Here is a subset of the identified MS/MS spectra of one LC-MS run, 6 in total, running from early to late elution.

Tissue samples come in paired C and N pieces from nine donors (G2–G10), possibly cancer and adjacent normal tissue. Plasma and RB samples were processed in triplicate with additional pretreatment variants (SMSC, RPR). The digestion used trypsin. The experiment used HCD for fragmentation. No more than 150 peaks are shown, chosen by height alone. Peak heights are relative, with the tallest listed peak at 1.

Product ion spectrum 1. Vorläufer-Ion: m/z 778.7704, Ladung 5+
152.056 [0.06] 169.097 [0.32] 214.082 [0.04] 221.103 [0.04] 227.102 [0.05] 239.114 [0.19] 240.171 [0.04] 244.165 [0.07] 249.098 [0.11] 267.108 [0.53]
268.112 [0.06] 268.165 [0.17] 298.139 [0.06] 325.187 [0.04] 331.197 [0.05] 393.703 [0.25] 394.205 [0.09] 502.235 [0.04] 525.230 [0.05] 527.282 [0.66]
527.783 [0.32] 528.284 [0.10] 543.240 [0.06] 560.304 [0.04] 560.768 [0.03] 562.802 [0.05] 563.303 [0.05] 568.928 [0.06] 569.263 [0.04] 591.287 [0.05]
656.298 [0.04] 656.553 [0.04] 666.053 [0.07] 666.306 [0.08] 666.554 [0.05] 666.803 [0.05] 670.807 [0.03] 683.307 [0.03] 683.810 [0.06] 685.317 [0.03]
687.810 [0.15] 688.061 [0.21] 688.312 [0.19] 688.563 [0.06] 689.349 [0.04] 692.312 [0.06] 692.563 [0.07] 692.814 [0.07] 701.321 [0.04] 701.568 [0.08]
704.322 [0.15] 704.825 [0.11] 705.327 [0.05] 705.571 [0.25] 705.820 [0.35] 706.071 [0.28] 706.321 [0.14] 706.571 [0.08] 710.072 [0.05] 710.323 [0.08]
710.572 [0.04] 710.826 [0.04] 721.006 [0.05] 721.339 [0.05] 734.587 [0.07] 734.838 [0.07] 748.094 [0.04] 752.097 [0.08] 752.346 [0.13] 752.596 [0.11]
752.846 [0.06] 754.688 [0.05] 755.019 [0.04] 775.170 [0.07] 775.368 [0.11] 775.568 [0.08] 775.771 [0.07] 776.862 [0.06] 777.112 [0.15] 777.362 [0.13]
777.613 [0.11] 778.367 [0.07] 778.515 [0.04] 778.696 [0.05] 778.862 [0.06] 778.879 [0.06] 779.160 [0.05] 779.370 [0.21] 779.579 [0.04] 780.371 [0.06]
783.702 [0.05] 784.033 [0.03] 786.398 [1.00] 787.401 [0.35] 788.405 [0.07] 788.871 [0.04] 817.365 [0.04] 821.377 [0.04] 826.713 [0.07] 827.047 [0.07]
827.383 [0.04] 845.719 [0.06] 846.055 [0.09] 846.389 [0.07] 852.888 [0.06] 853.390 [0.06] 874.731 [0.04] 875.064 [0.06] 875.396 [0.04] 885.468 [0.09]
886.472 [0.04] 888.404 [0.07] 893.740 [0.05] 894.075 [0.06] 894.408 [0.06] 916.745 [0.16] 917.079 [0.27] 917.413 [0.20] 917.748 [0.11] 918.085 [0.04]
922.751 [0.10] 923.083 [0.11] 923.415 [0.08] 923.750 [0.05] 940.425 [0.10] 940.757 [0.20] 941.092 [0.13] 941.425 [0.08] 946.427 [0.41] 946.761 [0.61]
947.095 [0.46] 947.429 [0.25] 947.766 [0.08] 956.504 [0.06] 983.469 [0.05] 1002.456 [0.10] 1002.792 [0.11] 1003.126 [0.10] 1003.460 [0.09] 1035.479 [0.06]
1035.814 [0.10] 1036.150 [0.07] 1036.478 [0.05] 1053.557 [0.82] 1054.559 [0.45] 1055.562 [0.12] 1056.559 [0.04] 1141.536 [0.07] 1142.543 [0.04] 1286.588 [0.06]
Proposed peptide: HEPVQPSAHHSAEPAEAGKAETSEGSGSAPAVPEASASPK (prob. 99%)
Matched intensity: 63%
Residues the ladder does not order: H1-E2, P3-Q5, P6-S7, A8-H9, S11-E13, A15-E16, G18-E21, A35-A37, P39-K40
Peak assignments: 169.097: int. PA, 227.102: int. EP, 239.114: a2, 244.165: y2, 249.098: b2-18, 267.108: b2, 268.112: b2 iso1, 268.165: int. PAV, 298.139: int. AEP, 325.187: int. PVQ, 331.197: y3, 393.703: y8^2+, 394.205: y8^2+ iso1, 502.235: b14^3+, 527.282: y11^2+, 527.783: y11^2+ iso1, 528.284: y11^2+ iso2, 543.240: int. PEASAS, 560.304: y6, 560.768: b10^2+, 562.802: y12^2+, 563.303: y12^2+ iso1, 568.928: b16^3+, 569.263: b16^3+ iso1, 591.287: b5, 689.349: y7, 704.322: b13^2+, 704.825: b13^2+ iso1, 705.327: b13^2+ iso2, 721.006: b21^3+, 721.339: b21^3+ iso1, 754.688: b22^3+, 755.019: b22^3+ iso1, 775.170: prec-18^5+, 775.368: b7, 783.702: b23^3+, 784.033: b23^3+ iso1, 786.398: y8, 787.401: y8 iso1, 788.405: y8 iso2, 826.713: b24^3+, 827.047: b24^3+ iso1, 827.383: b24^3+ iso2, 845.719: b25^3+, 846.055: b25^3+ iso1, 846.389: b25^3+ iso2, 852.888: b16^2+, 853.390: b16^2+ iso1, 874.731: b26^3+, 875.064: b26^3+ iso1, 875.396: b26^3+ iso2, 885.468: y9, 886.472: y9 iso1, 888.404: b17^2+, 893.740: b27^3+, 894.075: b27^3+ iso1, 894.408: b27^3+ iso2, 922.751: b28^3+, 923.083: b28^3+ iso1, 923.415: b28^3+ iso2, 923.750: b28^3+ iso3, 946.427: b29^3+, 946.761: b29^3+ iso1, 947.095: b29^3+ iso2, 947.429: b29^3+ iso3, 956.504: y10, 983.469: b9, 1002.456: b31^3+, 1002.792: b31^3+ iso1, 1003.126: b31^3+ iso2, 1003.460: b31^3+ iso3, 1035.479: b32^3+, 1035.814: b32^3+ iso1, 1036.150: b32^3+ iso2, 1036.478: b32^3+ iso3, 1053.557: y11, 1054.559: y11 iso1, 1055.562: y11 iso2, 1056.559: y11 iso3

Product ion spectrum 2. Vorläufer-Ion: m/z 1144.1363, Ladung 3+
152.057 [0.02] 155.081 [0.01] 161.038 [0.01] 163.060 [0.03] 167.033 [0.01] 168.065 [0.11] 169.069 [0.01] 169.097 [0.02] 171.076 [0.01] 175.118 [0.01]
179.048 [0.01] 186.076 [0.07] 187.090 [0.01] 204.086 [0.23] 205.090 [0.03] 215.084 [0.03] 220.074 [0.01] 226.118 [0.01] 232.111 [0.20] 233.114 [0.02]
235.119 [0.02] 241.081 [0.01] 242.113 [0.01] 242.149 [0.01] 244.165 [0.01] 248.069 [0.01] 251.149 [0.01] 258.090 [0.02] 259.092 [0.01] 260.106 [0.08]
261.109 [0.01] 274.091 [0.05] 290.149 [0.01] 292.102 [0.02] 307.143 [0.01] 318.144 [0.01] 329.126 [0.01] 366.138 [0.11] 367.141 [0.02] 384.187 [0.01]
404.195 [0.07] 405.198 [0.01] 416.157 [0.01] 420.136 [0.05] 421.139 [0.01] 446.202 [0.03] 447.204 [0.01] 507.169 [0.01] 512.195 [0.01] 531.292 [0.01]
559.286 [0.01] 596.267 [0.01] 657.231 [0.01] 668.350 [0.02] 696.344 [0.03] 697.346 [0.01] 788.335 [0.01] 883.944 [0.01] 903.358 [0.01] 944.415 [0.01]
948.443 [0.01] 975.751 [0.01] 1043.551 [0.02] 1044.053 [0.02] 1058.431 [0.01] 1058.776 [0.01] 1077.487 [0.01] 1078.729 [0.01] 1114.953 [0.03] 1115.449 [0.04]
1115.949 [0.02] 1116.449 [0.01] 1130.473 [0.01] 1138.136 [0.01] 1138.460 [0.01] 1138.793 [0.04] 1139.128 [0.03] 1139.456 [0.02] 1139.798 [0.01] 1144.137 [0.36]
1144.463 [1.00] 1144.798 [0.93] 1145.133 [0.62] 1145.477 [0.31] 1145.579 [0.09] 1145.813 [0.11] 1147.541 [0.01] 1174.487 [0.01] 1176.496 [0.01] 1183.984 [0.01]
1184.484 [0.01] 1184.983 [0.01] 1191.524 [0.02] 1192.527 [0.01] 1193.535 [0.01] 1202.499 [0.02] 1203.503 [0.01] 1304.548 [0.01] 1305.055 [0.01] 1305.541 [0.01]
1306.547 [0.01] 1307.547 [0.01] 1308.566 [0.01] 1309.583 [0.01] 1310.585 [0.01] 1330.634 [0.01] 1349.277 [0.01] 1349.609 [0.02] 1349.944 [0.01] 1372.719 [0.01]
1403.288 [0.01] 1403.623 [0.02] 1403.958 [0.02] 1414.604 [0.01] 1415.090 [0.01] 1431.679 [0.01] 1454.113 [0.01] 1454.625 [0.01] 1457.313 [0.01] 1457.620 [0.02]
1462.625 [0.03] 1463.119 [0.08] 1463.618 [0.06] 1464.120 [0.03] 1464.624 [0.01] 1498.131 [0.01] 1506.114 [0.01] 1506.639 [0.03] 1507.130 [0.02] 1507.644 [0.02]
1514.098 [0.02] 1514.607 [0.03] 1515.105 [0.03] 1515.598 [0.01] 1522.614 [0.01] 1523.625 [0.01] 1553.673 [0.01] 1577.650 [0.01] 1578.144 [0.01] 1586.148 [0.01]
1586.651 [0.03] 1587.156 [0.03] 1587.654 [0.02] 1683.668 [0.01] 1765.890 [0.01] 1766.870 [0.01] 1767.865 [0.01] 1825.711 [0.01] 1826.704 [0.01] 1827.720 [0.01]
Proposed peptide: C(cam)VC(cam)SPGYQLHPSQAYC(cam)TDDNEC(cam)LRDPC(cam)K (prob. 99%)
Matched intensity: 67%
Residues the ladder does not order: C1-V2, P5-H10, P11-C16, T17-D18, C22-D25, C27-K28
Peak assignments: 232.111: a2, 233.114: a2 iso1, 242.113: int. SPG, 260.106: b2, 261.109: b2 iso1, 307.143: y2, 318.144: int. PGY, 384.187: int. PSQA, 404.195: y3, 405.198: y3 iso1, 420.136: b3, 421.139: b3 iso1, 446.202: int. PGYQ, 447.204: int. PGYQ iso1, 507.169: b4, 559.286: int. PGYQL, 596.267: y9^2+, 696.344: int. PGYQLH, 697.346: int. PGYQLH iso1, 948.443: y7, 1077.487: y8, 1114.953: y18^2+, 1115.449: y18^2+ iso1, 1115.949: y18^2+ iso2, 1116.449: y18^2+ iso3, 1138.136: prec-18^3+, 1138.460: prec-18^3+ iso1, 1138.793: prec-18^3+ iso2, 1139.128: prec-18^3+ iso3, 1144.137: prec^3+, 1144.463: prec^3+ iso1, 1144.798: prec^3+ iso2, 1145.133: prec^3+ iso3, 1174.487: y9-17, 1191.524: y9, 1192.527: y9 iso1, 1193.535: y9 iso2, 1202.499: b10, 1203.503: b10 iso1, 1306.547: y10, 1307.547: y10 iso1, 1454.113: y24-17^2+, 1454.625: y24-17^2+ iso1, 1462.625: y24^2+, 1463.119: y24^2+ iso1, 1463.618: y24^2+ iso2, 1464.120: y24^2+ iso3, 1506.114: y25^2+, 1514.098: b25^2+, 1514.607: b25^2+ iso1, 1515.105: b25^2+ iso2, 1515.598: b25^2+ iso3, 1522.614: y12, 1523.625: y12 iso1, 1577.650: y26-17^2+, 1578.144: y26-17^2+ iso1, 1586.148: y26^2+, 1586.651: y26^2+ iso1, 1587.156: y26^2+ iso2, 1587.654: y26^2+ iso3

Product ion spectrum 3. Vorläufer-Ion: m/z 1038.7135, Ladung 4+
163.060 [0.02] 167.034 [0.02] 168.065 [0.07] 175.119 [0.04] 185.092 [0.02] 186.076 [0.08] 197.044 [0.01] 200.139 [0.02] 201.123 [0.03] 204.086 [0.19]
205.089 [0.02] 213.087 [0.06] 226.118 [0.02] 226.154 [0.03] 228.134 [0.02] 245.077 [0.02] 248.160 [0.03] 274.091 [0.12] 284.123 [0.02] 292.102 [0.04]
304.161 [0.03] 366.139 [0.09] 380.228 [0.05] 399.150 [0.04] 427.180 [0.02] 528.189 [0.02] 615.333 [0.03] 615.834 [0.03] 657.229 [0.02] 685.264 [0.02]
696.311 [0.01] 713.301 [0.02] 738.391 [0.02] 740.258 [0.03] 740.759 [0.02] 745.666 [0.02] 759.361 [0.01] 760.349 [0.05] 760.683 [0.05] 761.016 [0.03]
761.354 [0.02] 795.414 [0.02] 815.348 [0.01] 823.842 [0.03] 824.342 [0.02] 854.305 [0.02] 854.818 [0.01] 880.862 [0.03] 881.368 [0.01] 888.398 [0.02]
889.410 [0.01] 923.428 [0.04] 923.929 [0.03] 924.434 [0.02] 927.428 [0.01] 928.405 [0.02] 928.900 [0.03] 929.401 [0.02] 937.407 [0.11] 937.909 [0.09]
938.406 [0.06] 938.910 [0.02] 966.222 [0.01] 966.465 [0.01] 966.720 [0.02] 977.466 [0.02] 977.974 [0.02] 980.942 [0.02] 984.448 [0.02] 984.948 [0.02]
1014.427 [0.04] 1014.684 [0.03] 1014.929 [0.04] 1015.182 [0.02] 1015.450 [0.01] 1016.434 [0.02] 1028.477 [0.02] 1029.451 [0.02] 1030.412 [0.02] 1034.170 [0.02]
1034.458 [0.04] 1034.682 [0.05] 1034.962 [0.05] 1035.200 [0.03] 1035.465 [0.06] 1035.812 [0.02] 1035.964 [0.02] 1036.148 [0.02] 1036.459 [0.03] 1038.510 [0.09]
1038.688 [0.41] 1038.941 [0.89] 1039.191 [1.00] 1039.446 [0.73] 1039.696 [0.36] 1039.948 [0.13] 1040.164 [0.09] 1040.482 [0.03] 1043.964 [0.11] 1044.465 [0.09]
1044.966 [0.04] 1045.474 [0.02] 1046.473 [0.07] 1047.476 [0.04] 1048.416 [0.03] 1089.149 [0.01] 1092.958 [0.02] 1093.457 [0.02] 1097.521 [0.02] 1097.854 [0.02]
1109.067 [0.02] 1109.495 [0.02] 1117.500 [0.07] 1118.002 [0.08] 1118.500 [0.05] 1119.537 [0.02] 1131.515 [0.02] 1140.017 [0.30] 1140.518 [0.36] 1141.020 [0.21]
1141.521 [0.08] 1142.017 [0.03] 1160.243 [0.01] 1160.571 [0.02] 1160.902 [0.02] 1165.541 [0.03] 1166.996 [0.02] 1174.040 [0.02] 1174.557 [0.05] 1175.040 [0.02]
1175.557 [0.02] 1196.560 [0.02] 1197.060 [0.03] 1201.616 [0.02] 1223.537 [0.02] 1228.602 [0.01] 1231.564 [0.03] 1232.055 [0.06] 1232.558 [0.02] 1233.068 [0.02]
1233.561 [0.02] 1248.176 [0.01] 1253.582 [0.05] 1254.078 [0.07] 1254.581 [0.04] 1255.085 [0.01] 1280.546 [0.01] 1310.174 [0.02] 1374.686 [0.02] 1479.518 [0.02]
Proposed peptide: EKDAESVEC(cam)PDADSLNIPDVDEEGYSIKPETNQNDTK (prob. 90%)
Matched intensity: 26%
Residues the ladder does not order: E1-V7, P10-L15, P18-V20, D21-Y25, S26-I27, P29-D35, T36-K37
Peak assignments: 248.160: y2, 284.123: int. PDA, 399.150: int. PDAD, 427.180: b4-17, 685.264: int. PDVDEE, 759.361: b7, 760.349: y20^3+, 760.683: y20^3+ iso1, 761.016: y20^3+ iso2, 761.354: y20^3+ iso3, 823.842: b15^2+, 824.342: b15^2+ iso1, 880.862: b16^2+, 881.368: b16^2+ iso1, 888.398: b8, 928.405: b17-18^2+, 928.900: b17-18^2+ iso1, 929.401: b17-18^2+ iso2, 937.407: b17^2+, 937.909: b17^2+ iso1, 938.406: b17^2+ iso2, 938.910: b17^2+ iso3, 984.448: y17^2+, 984.948: y17^2+ iso1, 1028.477: y9-18, 1029.451: y9-17, 1030.412: b9-18, 1034.458: prec-17^4+, 1046.473: y9, 1047.476: y9 iso1, 1048.416: b9, 1131.515: y20-17^2+, 1140.017: y20^2+, 1140.518: y20^2+ iso1, 1141.020: y20^2+ iso2, 1141.521: y20^2+ iso3, 1174.557: y10, 1175.557: y10 iso1, 1196.560: y21^2+, 1197.060: y21^2+ iso1, 1253.582: y22^2+, 1254.078: y22^2+ iso1, 1254.581: y22^2+ iso2, 1255.085: y22^2+ iso3, 1374.686: y12

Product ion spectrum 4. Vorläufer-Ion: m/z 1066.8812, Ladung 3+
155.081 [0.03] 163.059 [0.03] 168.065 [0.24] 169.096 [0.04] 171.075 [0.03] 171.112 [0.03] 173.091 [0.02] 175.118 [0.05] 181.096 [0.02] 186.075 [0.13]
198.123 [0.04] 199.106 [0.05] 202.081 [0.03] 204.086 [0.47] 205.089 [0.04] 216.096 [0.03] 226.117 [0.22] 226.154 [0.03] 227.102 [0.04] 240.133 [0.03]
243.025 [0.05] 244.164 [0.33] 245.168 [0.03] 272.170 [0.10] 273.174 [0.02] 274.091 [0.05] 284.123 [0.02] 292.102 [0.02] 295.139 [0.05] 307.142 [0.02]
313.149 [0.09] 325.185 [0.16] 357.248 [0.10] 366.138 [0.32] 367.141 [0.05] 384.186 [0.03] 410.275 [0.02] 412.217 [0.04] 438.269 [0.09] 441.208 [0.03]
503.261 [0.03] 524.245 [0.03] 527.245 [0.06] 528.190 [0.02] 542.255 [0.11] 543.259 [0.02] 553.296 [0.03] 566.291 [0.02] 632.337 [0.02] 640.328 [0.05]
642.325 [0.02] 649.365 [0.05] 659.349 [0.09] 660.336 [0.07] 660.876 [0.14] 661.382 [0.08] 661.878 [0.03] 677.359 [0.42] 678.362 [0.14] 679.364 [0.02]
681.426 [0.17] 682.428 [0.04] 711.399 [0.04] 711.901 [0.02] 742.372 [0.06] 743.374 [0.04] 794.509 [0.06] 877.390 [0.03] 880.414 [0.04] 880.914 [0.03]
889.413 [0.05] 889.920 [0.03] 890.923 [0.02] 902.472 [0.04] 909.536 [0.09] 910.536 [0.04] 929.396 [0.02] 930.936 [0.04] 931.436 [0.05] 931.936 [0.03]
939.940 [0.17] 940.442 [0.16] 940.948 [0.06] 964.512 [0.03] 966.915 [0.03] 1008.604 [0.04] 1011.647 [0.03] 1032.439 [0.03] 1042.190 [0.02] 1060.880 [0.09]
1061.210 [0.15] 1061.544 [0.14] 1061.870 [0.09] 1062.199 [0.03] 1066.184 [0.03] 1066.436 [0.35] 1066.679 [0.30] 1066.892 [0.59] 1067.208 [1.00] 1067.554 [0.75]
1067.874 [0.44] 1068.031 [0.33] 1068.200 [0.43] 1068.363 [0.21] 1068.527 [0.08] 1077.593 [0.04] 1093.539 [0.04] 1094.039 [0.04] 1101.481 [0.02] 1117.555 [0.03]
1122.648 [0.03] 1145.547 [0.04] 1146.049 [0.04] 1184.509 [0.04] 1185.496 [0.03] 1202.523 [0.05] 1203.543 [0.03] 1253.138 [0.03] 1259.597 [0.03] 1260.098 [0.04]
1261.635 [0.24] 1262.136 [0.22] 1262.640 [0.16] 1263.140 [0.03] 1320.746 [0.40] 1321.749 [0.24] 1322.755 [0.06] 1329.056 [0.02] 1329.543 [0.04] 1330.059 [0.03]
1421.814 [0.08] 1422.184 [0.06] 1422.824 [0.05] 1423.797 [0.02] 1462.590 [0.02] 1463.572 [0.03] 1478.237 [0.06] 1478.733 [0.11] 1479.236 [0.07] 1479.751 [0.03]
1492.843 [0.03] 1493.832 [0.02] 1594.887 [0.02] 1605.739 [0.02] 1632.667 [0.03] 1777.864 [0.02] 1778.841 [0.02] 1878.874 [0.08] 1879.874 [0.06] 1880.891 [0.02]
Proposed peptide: KFSNSIPQSQTGNSETATPTNVDLPQVIPK (prob. 90%)
Matched intensity: 46%
Residues the ladder does not order: K1-I6, P7-Q8, S9-Q10, T11-E15, P19-T20, P25-V27, P29-K30
Peak assignments: 155.081: int. TA-18, 171.112: int. TP-28, 173.091: int. TA, 181.096: int. TP-18, 198.123: int. PQ-28, 199.106: int. TP, 202.081: int. SN, 216.096: int. QS, 226.117: int. PQ, 226.154: y2-18, 244.164: y2, 245.168: y2 iso1, 295.139: int. PQS-18, 313.149: int. PQS, 325.185: int. PQV, 357.248: y3, 412.217: int. NSIP, 438.269: int. LPQV, 441.208: int. PQSQ, 527.245: int. PTNVD, 542.255: int. PQSQT, 543.259: int. PQSQT iso1, 640.328: int. PTNVDL, 649.365: a6, 659.349: b6-18, 660.336: b6-17, 660.876: y12^2+, 661.382: y12^2+ iso1, 661.878: y12^2+ iso2, 677.359: b6, 678.362: b6 iso1, 679.364: b6 iso2, 681.426: y6, 682.428: y6 iso1, 711.399: y13^2+, 711.901: y13^2+ iso1, 794.509: y7, 880.414: b17-18^2+, 880.914: b17-18^2+ iso1, 889.413: b17^2+, 889.920: b17^2+ iso1, 902.472: b8, 909.536: y8, 910.536: y8 iso1, 930.936: b18-18^2+, 931.436: b18-18^2+ iso1, 931.936: b18-18^2+ iso2, 939.940: b18^2+, 940.442: b18^2+ iso1, 940.948: b18^2+ iso2, 1008.604: y9, 1060.880: prec-18^3+, 1061.210: prec-18^3+ iso1, 1061.544: prec-18^3+ iso2, 1061.870: prec-18^3+ iso3, 1117.555: b10, 1122.648: y10, 1145.547: b22^2+, 1146.049: b22^2+ iso1, 1259.597: b24^2+, 1260.098: b24^2+ iso1, 1261.635: y24^2+, 1262.136: y24^2+ iso1, 1262.640: y24^2+ iso2, 1263.140: y24^2+ iso3, 1320.746: y12, 1321.749: y12 iso1, 1322.755: y12 iso2, 1478.237: b28^2+, 1478.733: b28^2+ iso1, 1479.236: b28^2+ iso2, 1492.843: y14, 1605.739: b15, 1878.874: b18, 1879.874: b18 iso1, 1880.891: b18 iso2

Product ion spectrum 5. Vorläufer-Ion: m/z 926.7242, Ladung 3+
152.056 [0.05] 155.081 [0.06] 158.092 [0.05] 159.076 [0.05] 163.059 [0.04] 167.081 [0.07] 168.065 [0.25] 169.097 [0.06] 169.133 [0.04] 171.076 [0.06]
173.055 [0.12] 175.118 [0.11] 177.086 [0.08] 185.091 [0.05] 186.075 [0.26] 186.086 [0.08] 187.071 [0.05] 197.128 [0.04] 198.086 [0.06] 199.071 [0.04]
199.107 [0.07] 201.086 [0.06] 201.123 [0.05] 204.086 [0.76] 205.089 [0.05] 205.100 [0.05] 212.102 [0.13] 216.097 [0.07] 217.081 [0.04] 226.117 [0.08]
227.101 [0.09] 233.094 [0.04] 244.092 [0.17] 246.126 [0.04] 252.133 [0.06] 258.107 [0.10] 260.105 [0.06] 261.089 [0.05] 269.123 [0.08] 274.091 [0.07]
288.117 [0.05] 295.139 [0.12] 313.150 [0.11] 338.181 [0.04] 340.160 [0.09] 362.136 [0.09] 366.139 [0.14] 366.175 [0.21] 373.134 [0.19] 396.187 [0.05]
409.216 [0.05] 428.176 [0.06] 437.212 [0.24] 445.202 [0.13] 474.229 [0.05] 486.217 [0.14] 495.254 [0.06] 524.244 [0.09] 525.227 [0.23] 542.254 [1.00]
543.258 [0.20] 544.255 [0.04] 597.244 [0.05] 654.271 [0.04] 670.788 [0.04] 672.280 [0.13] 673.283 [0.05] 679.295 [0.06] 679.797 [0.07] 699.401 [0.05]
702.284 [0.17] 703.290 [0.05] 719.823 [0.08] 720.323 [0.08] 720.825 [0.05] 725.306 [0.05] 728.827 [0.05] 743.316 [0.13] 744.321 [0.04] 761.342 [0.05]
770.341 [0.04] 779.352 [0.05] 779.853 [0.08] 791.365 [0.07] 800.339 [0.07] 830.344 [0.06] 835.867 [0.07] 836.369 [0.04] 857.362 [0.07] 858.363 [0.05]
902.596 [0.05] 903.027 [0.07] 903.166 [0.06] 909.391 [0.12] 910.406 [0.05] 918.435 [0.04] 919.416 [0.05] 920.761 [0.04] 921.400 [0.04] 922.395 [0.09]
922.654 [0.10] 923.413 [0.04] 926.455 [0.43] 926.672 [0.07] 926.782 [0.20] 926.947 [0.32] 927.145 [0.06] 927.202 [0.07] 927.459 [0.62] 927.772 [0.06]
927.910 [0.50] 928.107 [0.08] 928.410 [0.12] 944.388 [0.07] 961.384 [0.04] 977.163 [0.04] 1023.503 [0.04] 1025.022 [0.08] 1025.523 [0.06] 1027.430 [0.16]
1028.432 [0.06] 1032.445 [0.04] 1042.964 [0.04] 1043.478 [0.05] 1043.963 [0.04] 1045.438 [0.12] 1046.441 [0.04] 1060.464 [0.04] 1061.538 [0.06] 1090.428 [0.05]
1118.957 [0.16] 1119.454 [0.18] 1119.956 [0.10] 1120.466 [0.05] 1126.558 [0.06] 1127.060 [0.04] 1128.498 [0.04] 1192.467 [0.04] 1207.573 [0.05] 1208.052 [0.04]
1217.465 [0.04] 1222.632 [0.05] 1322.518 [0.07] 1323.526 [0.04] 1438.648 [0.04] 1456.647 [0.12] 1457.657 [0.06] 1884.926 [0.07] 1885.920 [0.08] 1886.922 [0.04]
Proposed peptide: DGAELGEAGGSTPNTVTMEMQC(cam)PPGNAS (prob. 99%)
Matched intensity: 37%
Residues the ladder does not order: D1-G2, G6-E7, P13-V16, T17-M18, P24-N26, A27-S28
Peak assignments: 159.076: y2-18, 173.055: b2, 177.086: y2, 186.086: int. AGG, 216.097: a3, 244.092: b3, 252.133: int. PPG, 258.107: int. GAE, 269.123: int. PGN, 295.139: int. TPN-18, 313.150: int. TPN, 340.160: int. PGNA, 362.136: int. TME, 366.175: int. PPGN, 373.134: b4, 428.176: y5-17, 437.212: int. PPGNA, 445.202: y5, 486.217: b5, 524.244: y6-18, 525.227: b6-18, 542.254: y6, 543.258: y6 iso1, 654.271: b7-18, 672.280: b7, 673.283: b7 iso1, 702.284: y7, 703.290: y7 iso1, 725.306: b8-18, 743.316: b8, 744.321: b8 iso1, 800.339: b9, 830.344: y8, 857.362: b10, 858.363: b10 iso1, 944.388: b11, 961.384: y9, 1027.430: b12-18, 1028.432: b12-18 iso1, 1045.438: b12, 1046.441: b12 iso1, 1090.428: y10, 1322.518: y12, 1323.526: y12 iso1, 1438.648: b16-18, 1456.647: b16, 1457.657: b16 iso1

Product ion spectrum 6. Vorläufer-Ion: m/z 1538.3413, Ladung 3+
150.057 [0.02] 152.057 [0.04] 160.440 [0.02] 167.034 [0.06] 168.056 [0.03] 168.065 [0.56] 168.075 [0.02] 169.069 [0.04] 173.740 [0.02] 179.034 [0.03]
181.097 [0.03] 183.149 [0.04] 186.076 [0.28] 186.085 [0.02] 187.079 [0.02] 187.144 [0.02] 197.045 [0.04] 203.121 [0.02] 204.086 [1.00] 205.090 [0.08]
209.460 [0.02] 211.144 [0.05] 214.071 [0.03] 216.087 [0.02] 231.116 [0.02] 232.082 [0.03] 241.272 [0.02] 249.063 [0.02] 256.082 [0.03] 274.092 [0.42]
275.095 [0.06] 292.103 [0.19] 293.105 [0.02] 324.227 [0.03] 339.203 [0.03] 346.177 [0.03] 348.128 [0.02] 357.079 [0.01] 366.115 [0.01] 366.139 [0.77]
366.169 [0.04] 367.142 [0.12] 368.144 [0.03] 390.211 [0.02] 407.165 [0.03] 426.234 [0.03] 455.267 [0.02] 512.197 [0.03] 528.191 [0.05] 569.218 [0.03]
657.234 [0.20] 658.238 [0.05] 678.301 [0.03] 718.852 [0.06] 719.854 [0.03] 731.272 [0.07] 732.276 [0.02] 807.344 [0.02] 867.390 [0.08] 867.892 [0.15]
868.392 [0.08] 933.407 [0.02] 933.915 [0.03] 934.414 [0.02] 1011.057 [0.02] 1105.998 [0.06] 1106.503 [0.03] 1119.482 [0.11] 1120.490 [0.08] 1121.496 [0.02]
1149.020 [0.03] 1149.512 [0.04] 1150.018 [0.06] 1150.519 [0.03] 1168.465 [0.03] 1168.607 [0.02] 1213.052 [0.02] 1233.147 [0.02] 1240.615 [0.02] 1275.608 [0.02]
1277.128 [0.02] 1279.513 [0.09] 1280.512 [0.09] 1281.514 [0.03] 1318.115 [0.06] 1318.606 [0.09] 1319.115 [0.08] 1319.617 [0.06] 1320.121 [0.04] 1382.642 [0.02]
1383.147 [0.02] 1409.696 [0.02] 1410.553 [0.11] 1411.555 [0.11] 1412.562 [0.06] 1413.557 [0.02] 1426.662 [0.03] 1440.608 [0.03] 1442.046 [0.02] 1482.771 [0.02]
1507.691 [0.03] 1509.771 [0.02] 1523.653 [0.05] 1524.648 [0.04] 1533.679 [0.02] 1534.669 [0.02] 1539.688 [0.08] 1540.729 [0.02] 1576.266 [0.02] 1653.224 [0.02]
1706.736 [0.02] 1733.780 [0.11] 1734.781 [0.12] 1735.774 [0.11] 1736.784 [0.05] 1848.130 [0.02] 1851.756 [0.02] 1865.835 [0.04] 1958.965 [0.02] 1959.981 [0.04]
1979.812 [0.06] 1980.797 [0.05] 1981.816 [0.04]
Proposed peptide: MVVATYTC(cam)DQC(cam)GAETYQPIQSPTFMPLIMC(cam)PSQEC(cam)QTNR (prob. 90%)
Matched intensity: 26%
Residues the ladder does not order: M1-V2, V3-Q17, P18-I19, S21-M25, P26-L27, P31-Q33, C35-Q36, T37-R39
Peak assignments: 203.121: a2, 231.116: b2, 390.211: y3, 678.301: y5, 807.344: y6, 867.390: y14^2+, 867.892: y14^2+ iso1, 868.392: y14^2+ iso2, 1119.482: y9, 1120.490: y9 iso1, 1121.496: y9 iso2, 1149.020: y19^2+, 1149.512: y19^2+ iso1, 1150.018: y19^2+ iso2, 1150.519: y19^2+ iso3, 1213.052: y20^2+, 1279.513: y10, 1280.512: y10 iso1, 1281.514: y10 iso2, 1318.115: y22^2+, 1318.606: y22^2+ iso1, 1319.115: y22^2+ iso2, 1319.617: y22^2+ iso3, 1410.553: y11, 1411.555: y11 iso1, 1412.562: y11 iso2, 1413.557: y11 iso3, 1523.653: y12, 1524.648: y12 iso1, 1733.780: y14, 1734.781: y14 iso1, 1735.774: y14 iso2, 1736.784: y14 iso3